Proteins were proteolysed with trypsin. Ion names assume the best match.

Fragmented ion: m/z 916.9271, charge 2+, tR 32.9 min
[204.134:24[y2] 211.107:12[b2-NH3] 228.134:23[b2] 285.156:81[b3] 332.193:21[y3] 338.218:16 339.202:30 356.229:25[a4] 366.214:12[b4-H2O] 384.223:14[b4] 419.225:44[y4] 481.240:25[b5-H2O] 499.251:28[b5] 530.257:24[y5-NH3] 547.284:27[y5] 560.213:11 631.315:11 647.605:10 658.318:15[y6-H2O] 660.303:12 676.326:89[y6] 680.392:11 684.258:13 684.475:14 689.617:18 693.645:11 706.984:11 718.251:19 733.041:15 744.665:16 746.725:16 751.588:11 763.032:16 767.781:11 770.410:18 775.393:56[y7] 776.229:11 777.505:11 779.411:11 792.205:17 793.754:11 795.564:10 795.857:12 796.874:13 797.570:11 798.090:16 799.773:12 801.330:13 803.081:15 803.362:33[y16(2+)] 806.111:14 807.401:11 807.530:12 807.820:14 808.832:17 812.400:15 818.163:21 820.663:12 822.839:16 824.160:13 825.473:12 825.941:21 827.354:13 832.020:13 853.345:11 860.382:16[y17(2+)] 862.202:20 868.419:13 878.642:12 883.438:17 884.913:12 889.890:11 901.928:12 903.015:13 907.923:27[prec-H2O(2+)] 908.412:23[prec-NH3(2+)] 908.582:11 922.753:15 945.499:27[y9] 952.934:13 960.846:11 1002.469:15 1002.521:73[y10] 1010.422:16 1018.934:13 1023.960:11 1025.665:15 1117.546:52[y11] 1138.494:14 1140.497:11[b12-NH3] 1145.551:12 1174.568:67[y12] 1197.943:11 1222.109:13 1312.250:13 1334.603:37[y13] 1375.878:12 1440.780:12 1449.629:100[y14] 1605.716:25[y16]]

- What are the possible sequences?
  LNGVDC(cam)GN(deam)GGIVEQSQGK [secure]

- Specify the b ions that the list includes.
  b2, b3, b4 and b5.

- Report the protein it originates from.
  AP2 domain transcription factor AP2VIII-7 (AP2VIII7, S8F0Y8), residues 591 to 608.